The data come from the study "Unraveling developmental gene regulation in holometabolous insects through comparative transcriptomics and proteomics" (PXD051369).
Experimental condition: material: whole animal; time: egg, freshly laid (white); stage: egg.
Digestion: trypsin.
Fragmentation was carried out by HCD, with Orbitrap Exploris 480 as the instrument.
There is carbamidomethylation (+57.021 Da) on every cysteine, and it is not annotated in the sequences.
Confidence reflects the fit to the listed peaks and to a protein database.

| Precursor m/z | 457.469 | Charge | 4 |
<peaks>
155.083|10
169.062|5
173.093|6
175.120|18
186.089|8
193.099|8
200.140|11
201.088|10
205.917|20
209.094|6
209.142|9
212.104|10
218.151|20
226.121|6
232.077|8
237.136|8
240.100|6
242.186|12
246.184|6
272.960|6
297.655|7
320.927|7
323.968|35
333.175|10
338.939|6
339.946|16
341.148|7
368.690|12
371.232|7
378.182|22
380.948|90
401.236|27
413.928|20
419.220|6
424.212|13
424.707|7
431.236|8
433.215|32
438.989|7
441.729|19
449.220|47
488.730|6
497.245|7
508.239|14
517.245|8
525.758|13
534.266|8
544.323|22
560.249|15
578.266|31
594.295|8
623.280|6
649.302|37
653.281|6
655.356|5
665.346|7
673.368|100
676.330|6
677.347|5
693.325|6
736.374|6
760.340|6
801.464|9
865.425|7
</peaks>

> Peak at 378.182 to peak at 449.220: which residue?
A difference of 71.038 is observed; it matches alanine (A), residue mass 71.037.

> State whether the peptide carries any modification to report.
No.

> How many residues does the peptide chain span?
It has 17 residues.

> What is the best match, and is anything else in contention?
1) NKDVHAAEQGQAEACAK (99%)

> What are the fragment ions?
449.220 y4 | 649.302 y6 | 433.215 b8++ | 578.266 y5 | 378.182 y3 | 218.151 y2 | 560.249 y5-H2O | 525.758 b10++ | 424.212 b8-H2O++ | 368.690 b7++ | 200.140 y2-H2O | 333.175 b6++ | 517.245 b10-NH3++ | 594.295 b5 | 497.245 b9++ | 865.425 b8 | 341.148 b3-NH3 | 297.655 b5++ | 665.346 b6 | 424.707 b8-NH3++ | 226.121 b2-NH3 | 488.730 b9-NH3++ | 736.374 b7 | 760.340 y7-NH3

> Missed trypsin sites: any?
1, after K2.

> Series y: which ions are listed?
y2, y3, y4, y5 and y6.

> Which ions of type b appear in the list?
b5, b6, b7, b8, b9 and b10.